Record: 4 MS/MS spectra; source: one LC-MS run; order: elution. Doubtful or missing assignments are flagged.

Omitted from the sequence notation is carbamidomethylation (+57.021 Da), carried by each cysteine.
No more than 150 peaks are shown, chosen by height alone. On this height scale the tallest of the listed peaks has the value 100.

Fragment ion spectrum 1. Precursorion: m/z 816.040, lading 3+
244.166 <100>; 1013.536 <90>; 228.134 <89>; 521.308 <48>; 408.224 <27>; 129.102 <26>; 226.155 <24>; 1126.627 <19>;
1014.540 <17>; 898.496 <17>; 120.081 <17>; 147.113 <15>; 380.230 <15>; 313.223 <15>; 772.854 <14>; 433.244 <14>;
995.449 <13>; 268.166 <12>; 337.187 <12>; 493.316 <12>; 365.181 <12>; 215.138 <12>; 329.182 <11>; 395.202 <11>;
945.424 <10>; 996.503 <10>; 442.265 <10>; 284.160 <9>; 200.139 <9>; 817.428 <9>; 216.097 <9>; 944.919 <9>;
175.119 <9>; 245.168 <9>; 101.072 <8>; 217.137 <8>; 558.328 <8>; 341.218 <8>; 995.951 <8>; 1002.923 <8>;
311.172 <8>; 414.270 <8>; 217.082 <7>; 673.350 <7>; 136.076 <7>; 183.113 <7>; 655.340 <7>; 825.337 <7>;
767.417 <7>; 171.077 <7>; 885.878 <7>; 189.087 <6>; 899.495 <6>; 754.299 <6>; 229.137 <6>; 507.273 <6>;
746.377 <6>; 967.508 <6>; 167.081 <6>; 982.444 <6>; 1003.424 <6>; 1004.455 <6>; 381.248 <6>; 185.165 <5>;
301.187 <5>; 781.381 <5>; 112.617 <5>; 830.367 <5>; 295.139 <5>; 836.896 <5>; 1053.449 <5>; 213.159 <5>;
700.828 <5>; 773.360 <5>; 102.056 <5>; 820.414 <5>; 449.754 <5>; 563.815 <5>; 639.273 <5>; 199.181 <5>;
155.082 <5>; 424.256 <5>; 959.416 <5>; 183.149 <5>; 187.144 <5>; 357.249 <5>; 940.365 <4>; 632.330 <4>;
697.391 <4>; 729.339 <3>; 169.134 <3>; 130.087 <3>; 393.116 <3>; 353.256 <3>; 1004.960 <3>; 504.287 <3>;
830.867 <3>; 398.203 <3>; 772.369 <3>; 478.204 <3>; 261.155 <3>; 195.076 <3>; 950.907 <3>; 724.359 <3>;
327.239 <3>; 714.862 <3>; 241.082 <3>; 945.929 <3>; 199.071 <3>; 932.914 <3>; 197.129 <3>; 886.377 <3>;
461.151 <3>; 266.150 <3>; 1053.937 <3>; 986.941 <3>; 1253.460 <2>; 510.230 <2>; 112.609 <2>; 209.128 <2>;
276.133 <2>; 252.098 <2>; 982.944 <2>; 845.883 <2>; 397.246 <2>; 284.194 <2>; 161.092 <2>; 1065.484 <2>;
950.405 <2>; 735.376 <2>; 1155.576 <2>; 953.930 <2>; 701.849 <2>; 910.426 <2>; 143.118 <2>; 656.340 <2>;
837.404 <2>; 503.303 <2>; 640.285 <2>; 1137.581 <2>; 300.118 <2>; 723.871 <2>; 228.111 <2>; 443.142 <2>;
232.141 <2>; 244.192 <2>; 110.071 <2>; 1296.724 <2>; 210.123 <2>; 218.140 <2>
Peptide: GGLLTSEEDSGFSTS[+79.9663]PKDNSLPK (leaning, 80%); else GGLLTSEEDSGFS[+79.9663]TSPKDNSLPK (doubtful, 10%); else GGLLTSEEDSGFST[+79.9663]SPKDNSLPK (doubtful, 5%)
Neutral mass: 2445.098 Da
Assignments (top candidate): 102.056 is Imm-E; 120.081 is Imm-F; 129.102 is y1-H2O; 130.087 is y1-NH3; 147.113 is y1; 200.139 is a3; 210.123 is b3-H2O; 226.155 is y2-H2O; 228.134 is b3; 229.137 is b3 isotope; 244.166 is y2; 245.168 is y2 isotope; 313.223 is a4; 341.218 is b4; 357.249 is y3; 414.270 is a5; 424.256 is b5-H2O; 442.265 is b5; 449.754 is y8²⁺; 461.151 is SEED internal; 558.328 is y5; 655.340 is y6-H2O; 656.340 is y6-H2O isotope; 673.350 is y6; 700.828 is y12²⁺; 723.871 is y14-H3PO4²⁺; 729.339 is y13²⁺; 772.854 is y14²⁺; 773.360 is y14²⁺ isotope; 781.381 is y15-H3PO4²⁺; 830.367 is y15²⁺; 830.867 is y15²⁺ isotope; 885.878 is y16-H2O²⁺; 886.377 is y16-H2O²⁺ isotope; 898.496 is y8; 899.495 is y8 isotope; 910.426 is y17-H3PO4²⁺; 950.405 is y17-H2O²⁺; 950.907 is y17-H2O²⁺ isotope; 953.930 is y18-H3PO4²⁺; 959.416 is y17²⁺; 1002.923 is y18²⁺; 1003.424 is y18²⁺ isotope; 1004.455 is y19-H3PO4²⁺; 1004.960 is y19-H3PO4²⁺ isotope; 1053.449 is y19²⁺

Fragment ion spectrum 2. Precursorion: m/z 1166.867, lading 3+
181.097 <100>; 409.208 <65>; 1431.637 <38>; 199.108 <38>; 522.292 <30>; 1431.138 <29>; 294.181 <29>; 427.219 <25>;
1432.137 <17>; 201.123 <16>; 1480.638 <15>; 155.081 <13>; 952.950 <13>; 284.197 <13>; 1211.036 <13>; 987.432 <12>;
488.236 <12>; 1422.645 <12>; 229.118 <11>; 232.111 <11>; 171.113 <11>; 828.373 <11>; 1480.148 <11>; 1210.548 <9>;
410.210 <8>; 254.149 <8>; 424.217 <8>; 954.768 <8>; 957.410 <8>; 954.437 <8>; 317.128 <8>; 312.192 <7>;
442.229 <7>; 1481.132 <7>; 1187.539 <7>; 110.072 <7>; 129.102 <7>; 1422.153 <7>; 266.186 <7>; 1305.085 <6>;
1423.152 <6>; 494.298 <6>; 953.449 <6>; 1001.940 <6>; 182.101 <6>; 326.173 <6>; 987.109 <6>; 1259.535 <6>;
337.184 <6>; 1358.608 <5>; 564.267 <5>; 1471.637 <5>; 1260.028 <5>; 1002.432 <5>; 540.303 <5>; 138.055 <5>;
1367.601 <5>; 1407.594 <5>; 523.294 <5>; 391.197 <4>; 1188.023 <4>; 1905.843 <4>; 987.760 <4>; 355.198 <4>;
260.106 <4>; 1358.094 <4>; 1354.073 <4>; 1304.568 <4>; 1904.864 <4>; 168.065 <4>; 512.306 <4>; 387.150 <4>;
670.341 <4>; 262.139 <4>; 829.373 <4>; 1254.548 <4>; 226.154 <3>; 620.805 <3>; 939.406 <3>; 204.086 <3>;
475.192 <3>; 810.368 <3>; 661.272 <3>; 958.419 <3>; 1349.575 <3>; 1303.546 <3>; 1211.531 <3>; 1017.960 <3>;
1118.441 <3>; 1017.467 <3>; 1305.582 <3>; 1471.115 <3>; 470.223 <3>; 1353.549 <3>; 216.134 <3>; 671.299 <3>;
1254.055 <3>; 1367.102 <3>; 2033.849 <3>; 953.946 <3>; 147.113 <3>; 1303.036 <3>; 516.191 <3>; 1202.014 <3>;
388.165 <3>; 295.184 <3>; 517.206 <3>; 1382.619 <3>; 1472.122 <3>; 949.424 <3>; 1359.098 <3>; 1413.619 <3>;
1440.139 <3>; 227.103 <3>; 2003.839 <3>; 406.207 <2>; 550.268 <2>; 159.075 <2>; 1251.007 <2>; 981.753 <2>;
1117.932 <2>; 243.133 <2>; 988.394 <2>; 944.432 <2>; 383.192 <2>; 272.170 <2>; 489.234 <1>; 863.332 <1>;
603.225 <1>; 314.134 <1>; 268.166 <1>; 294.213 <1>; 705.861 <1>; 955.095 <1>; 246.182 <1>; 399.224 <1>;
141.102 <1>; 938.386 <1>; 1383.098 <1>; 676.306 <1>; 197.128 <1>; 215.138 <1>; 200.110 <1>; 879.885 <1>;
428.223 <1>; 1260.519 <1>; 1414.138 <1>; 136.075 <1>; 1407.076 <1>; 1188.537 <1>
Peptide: DLPTIPGVTSPSSDEPPMEASQSHLRNS[+79.9663]PEDK (leaning, 80%); else DLPTIPGVTSPSSDEPPMEASQS[+79.9663]HLRNSPEDK (doubtful, 5%)
Neutral mass: 3497.579 Da
Assignments (top candidate): 110.072 is Imm-H; 129.102 is y1-H2O; 147.113 is y1; 201.123 is a2; 229.118 is b2; 254.149 is PGV internal; 262.139 is y2; 268.166 is IPG internal; 294.181 is LPT-H2O internal; 295.184 is LPT-H2O internal isotope; 312.192 is LPT internal; 326.173 is b3; 355.198 is PGVT internal; 387.150 is PSSD internal; 399.224 is a4; 409.208 is b4-H2O; 410.210 is b4-H2O isotope; 427.219 is b4; 428.223 is b4 isotope; 442.229 is PGVTS internal; 470.223 is y4-H2O; 488.236 is y4; 512.306 is a5; 516.191 is PSSDE internal; 522.292 is b5-H2O; 523.294 is b5-H2O isotope; 540.303 is b5; 671.299 is y6-H3PO4; 952.950 is y17-H3PO4²⁺; 953.449 is y17-H3PO4²⁺ isotope; 953.946 is y17-H3PO4²⁺ 2nd isotope; 1001.940 is y17²⁺; 1017.467 is y18-H3PO4²⁺; 1202.014 is y21-H2O²⁺; 1210.548 is y22-H3PO4²⁺; 1251.007 is y22-NH3²⁺; 1254.055 is y23-H3PO4²⁺; 1254.548 is y23-H3PO4²⁺ isotope; 1259.535 is y22²⁺; 1260.028 is y22²⁺ isotope; 1303.036 is y23²⁺; 1303.546 is y23²⁺ isotope; 1304.568 is y24-H3PO4²⁺; 1382.619 is y26-H3PO4²⁺; 1431.138 is y27-H3PO4²⁺; 1431.637 is y27-H3PO4²⁺ isotope; 1432.137 is y27-H3PO4²⁺ 2nd isotope; 1471.637 is y27-NH3²⁺; 1480.148 is y27²⁺; 1480.638 is y27²⁺ isotope; 1481.132 is y27²⁺ 2nd isotope

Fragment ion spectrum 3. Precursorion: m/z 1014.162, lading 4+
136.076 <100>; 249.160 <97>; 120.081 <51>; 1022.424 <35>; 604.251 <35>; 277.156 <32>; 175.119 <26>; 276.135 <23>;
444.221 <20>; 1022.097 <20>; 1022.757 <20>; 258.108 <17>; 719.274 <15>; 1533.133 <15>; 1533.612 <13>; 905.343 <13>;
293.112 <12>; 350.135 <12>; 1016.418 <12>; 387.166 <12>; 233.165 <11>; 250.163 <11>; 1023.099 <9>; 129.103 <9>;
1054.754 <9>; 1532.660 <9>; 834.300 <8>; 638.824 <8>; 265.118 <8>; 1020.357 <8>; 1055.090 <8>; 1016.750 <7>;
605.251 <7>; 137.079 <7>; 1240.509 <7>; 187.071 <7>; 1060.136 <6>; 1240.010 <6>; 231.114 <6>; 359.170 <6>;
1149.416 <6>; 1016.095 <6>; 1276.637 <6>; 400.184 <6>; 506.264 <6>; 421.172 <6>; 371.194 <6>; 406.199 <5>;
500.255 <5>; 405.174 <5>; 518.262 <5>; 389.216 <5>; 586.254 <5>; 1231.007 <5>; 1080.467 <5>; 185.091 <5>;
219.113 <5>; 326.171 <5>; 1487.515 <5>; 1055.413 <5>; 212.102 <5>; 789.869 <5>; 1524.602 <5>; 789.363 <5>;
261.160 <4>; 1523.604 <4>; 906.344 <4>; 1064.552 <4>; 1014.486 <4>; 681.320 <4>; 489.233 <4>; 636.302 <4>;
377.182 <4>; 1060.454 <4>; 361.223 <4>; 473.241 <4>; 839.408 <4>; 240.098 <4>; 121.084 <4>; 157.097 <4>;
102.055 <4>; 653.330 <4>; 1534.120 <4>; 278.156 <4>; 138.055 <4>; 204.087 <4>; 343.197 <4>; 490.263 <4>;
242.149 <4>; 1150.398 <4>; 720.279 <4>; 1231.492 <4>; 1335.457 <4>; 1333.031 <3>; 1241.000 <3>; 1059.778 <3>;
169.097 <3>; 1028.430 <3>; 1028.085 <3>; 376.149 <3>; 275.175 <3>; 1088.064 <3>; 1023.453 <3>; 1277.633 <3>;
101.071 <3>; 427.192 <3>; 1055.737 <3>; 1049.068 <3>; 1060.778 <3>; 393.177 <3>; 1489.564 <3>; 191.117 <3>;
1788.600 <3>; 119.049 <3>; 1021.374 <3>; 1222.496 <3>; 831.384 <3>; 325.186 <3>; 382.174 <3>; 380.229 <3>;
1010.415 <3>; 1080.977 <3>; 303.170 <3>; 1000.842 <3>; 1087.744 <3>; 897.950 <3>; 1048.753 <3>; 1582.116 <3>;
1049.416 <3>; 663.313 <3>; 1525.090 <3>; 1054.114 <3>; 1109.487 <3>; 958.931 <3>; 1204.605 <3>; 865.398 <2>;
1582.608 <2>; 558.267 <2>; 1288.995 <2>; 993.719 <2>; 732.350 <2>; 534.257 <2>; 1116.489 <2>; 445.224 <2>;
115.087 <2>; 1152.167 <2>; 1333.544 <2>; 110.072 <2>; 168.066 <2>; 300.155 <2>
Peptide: LYEGAFLPS[+79.9663]S[+79.9663]QWPRPKPDGEDTSGEEDADDCPGDR (doubtful, 20%); else LYEGAFLPS[+79.9663]SQWPRPKPDGEDTS[+79.9663]GEEDADDCPGDR (doubtful, 20%); else LYEGAFLPSS[+79.9663]QWPRPKPDGEDTS[+79.9663]GEEDADDCPGDR (doubtful, 20%); else LYEGAFLPS[+79.9663]SQWPRPKPDGEDT[+79.9663]SGEEDADDCPGDR (doubtful, 10%)
Neutral mass: 4052.619 Da
Assignments (top candidate): 101.071 is Imm-Q; 102.055 is Imm-E; 120.081 is Imm-F; 121.084 is Imm-F isotope; 136.076 is Imm-Y; 137.079 is Imm-Y isotope; 175.119 is y1; 187.071 is EG internal; 191.117 is AF-CO internal; 219.113 is AF internal; 233.165 is FL-CO internal; 240.098 is EGA-H2O internal; 249.160 is a2; 250.163 is a2 isotope; 258.108 is EGA internal; 261.160 is FL internal; 265.118 is YE-CO internal; 276.135 is GAF internal; 277.156 is b2; 278.156 is b2 isotope; 293.112 is YE internal; 350.135 is YEG internal; 389.216 is GAFL internal; 405.174 is EGAF internal; 406.199 is b3; 421.172 is YEGA internal; 427.192 is y4-NH3; 444.221 is y4; 445.224 is y4 isotope; 506.264 is a5; 534.257 is b5; 604.251 is y5; 605.251 is y5 isotope; 653.330 is a6; 663.313 is b6-H2O; 681.320 is b6; 719.274 is y6; 720.279 is y6 isotope; 834.300 is y7; 905.343 is y8; 906.344 is y8 isotope; 1020.357 is y9; 1149.416 is y10; 1335.457 is y12; 1489.564 is y26-H2O²⁺

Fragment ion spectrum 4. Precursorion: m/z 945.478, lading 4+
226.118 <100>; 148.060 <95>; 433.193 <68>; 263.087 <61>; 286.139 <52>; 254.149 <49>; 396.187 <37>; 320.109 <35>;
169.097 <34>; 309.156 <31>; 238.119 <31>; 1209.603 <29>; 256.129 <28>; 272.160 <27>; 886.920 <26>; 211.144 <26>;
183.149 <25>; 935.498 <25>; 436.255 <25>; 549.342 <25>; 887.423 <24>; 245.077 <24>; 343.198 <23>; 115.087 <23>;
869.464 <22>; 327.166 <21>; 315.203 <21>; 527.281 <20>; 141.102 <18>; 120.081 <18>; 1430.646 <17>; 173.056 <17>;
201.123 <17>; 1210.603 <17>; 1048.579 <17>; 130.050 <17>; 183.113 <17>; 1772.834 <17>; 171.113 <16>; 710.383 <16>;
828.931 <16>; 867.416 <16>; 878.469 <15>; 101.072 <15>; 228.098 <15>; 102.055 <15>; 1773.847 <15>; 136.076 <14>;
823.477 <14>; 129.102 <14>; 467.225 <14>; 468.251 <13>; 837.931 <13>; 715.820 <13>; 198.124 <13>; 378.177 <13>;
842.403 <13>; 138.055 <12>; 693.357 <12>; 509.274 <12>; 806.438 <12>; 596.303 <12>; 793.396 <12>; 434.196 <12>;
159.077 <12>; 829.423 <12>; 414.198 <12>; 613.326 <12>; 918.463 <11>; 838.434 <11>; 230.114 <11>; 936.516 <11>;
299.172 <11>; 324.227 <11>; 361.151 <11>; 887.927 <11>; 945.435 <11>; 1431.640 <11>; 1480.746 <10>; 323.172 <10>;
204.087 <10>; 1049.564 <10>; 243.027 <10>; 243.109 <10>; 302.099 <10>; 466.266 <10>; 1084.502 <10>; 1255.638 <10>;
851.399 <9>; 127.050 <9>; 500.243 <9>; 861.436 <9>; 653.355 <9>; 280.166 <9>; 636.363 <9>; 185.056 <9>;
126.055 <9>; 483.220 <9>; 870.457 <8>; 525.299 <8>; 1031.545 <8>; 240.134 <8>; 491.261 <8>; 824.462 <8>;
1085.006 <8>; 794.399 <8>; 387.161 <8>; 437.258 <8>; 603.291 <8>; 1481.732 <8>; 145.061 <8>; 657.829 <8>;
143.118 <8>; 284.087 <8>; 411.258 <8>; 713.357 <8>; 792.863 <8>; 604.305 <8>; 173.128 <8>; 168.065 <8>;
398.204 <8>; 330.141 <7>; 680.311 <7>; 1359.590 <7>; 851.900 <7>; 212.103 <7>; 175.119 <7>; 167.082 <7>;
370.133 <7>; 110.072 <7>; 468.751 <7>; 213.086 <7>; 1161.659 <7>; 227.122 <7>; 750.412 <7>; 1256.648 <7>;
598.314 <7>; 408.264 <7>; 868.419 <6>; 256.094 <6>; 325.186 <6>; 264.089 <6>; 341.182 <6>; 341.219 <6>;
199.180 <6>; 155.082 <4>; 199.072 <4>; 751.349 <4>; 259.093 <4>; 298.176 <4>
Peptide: LSAAPCIRPSSS[+79.9663]PPTVAPASASLPQPILSNQGILGDE (leaning, 65%); else LSAAPCIRPSS[+79.9663]SPPTVAPASASLPQPILSNQGILGDE (doubtful, 15%); else LSAAPCIRPS[+79.9663]SSPPTVAPASASLPQPILSNQGILGDE (doubtful, 5%)
Neutral mass: 3777.883 Da
Assignments (top candidate): 101.072 is Imm-Q; 102.055 is Imm-E; 130.050 is y1-H2O; 148.060 is y1; 173.128 is a2; 183.113 is b2-H2O; 201.123 is b2; 212.103 is SAA-H2O internal; 230.114 is SAA internal; 238.119 is PAS-H2O internal; 240.134 is AAP internal; 245.077 is y2-H2O; 254.149 is b3-H2O; 256.129 is PAS internal; 263.087 is y2; 264.089 is y2 isotope; 272.160 is b3; 280.166 is PTV-H2O internal; 286.139 is LGD internal; 298.176 is PTV internal; 299.172 is QGI internal; 302.099 is y3-H2O; 315.203 is a4; 320.109 is y3; 323.172 is PQP internal; 324.227 is PIL internal; 325.186 is b4-H2O; 327.166 is SAAP internal; 330.141 is SNQ internal; 341.219 is GILG internal; 343.198 is b4; 387.161 is SNQG internal; 411.258 is PILS internal; 414.198 is PASAS internal; 433.193 is y4; 434.196 is y4 isotope; 436.255 is LPQP internal; 437.258 is LPQP internal isotope; 466.266 is PPTVA internal; 525.299 is PILSN internal; 527.281 is b10²⁺; 549.342 is PQPIL internal; 603.291 is y6; 713.357 is b7; 751.349 is b14²⁺; 792.863 is b15-H2O²⁺; 837.931 is b17-H3PO4²⁺; 838.434 is b17-H3PO4²⁺ isotope; 842.403 is b16-H2O²⁺; 851.399 is b16²⁺; 851.900 is b16²⁺ isotope; 869.464 is b8; 886.920 is b17²⁺; 887.423 is b17²⁺ isotope; 887.927 is b17²⁺ 2nd isotope; 1084.502 is b22-H2O²⁺; 1085.006 is b22-H2O²⁺ isotope; 1209.603 is b12-H3PO4; 1210.603 is b12-H3PO4 isotope; 1255.638 is y12; 1256.648 is y12 isotope; 1480.746 is y14; 1772.834 is b17; 1773.847 is b17 isotope

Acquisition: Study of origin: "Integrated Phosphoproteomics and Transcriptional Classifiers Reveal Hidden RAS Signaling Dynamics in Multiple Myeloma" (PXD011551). Derived from Homo sapiens. Cells lysed in guanidine HCl, trypsin digested, desalted on C18, phosphopeptides enriched by Fe3+-IMAC; nanoLC 3.5 h gradient on C18, Q Exactive Plus, data-dependent HCD, label-free. Recorded for this sample: health: multiple myeloma; strain: AMO-1; extract: phosphopeptide enrichment (Fe3+-IMAC). The protease here was trypsin. Acquisition details: instrument Q Exactive Plus, fragmentation HCD.